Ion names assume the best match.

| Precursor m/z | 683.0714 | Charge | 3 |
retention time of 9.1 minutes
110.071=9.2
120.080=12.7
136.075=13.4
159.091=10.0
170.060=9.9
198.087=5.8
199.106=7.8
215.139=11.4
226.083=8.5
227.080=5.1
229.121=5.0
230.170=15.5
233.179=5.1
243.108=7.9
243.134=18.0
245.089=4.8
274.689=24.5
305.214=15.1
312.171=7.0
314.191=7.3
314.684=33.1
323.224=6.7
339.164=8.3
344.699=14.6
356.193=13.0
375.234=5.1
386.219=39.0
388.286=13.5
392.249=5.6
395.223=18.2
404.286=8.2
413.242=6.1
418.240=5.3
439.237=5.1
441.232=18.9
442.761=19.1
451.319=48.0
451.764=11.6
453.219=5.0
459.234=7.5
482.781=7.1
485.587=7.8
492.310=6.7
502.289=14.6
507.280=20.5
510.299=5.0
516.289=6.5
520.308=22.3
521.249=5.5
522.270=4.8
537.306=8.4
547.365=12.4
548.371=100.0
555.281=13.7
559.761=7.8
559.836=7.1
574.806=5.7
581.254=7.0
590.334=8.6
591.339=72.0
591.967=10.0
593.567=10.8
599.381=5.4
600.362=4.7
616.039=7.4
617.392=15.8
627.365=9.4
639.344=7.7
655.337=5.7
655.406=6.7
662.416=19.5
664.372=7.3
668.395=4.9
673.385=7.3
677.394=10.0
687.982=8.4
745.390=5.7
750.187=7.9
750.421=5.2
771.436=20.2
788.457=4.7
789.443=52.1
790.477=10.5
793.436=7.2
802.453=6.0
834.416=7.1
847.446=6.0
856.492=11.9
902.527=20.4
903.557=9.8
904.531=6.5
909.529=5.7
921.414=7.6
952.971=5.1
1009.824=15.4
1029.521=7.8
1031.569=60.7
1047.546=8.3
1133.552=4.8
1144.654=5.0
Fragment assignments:
mz,ion
274.689,y2++
305.214,intact tag
356.193,internal LQN
392.249,b1
441.232,internal PTLE
451.319,y1
492.310,a2
502.289,b2-H2O
520.308,b2
548.371,y2
591.339,b3
662.416,y3
677.394,prec-NH3+++
771.436,b5-H2O
789.443,b5
790.477,y4
902.527,b6
903.557,y5
1031.569,b7
1144.654,b8
Sequence: (+304.21)-SQAPTLELLQNPK(+304.21)
Confidence: 99%
PTMs: a TMTpro tag on the N-terminus and a TMTpro tag on K13
Formula: C79[13C]14H157N19[15N]4O27
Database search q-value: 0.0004
Neutral mass: 2046.192 Da

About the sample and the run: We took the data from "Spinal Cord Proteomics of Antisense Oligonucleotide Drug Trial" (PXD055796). The sample was taken from Homo sapiens. Digestion: trypsin. Tandem mass spectra were obtained on Orbitrap Astral by means of HCD fragmentation.